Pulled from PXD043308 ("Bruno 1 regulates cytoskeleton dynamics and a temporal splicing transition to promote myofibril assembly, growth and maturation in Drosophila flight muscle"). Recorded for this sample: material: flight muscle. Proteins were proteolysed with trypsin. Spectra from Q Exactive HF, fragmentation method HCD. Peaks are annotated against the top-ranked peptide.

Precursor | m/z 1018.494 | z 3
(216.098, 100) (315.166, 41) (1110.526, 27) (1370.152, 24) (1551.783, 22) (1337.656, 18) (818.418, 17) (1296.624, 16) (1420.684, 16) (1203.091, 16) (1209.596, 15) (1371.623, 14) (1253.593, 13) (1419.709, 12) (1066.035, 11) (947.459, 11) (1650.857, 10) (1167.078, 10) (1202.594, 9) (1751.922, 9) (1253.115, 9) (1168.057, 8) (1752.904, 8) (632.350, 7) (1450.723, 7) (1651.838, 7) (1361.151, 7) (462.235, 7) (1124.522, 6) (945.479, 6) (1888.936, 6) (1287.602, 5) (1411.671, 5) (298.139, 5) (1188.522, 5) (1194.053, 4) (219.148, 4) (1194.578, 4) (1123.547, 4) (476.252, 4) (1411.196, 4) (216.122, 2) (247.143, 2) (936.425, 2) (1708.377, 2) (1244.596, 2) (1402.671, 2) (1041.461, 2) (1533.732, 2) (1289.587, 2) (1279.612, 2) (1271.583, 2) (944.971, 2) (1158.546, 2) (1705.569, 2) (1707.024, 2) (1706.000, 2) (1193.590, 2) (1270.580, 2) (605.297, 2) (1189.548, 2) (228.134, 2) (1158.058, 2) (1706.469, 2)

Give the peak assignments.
{"476.25": "y4", "632.35": "y5 +R", "818.42": "y7 +GE", "947.46": "y8 +E", "1110.53": "y9 +Y", "1209.60": "y10 +V", "605.30": "y10 2+", "1337.66": "y11 +Q", "1450.72": "y12 +I", "1551.78": "y13 +T", "1650.86": "y14 +V", "1751.92": "y15 +T", "1888.94": "y16 +H", "944.97": "y16 2+", "1066.04": "y18 2+ +NQ", "1123.55": "y19 2+ +D", "1167.08": "y20 2+ +S", "1202.59": "y21 2+ +A", "1253.12": "y22 2+ +T", "1296.62": "y23 2+ +S", "1370.15": "y24 2+ +F", "1419.71": "y25 2+ +V", "216.10": "b2 +SQ", "315.17": "b3 +V", "462.24": "b4 +F", "1158.06": "y20-H2O 2+", "1158.55": "y20-NH3 2+", "1193.59": "y21-H2O 2+", "1194.05": "y21-NH3 2+", "1244.60": "y22-NH3 2+", "1287.60": "y23-H2O 2+", "1361.15": "y24-H2O 2+", "1411.20": "y25-NH3 2+", "298.14": "b3-NH3", "219.15": "int(VF-CO)", "228.13": "int(QV)", "247.14": "int(VF)", "1203.09": "y21 2+ M+1"}

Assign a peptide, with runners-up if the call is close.
* SQVFSTASDNQHTVTIQVYEGERPMTK (confidence 99%)

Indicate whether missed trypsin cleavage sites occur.
Count: 0.

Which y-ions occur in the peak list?
y4, y5, y7, y8, y9, y10, y11, y12, y13, y14, y15, y16, y18, y19, y20, y21, y22, y23, y24 and y25.

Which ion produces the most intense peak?
That's b2 at m/z 216.098, in other words the first 2 residues (SQ), charge 1+.

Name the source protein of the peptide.
Endoplasmic reticulum chaperone BiP (Hsc70-3, P29844), residues 448 to 474 (other genes whose proteins hold it: 1).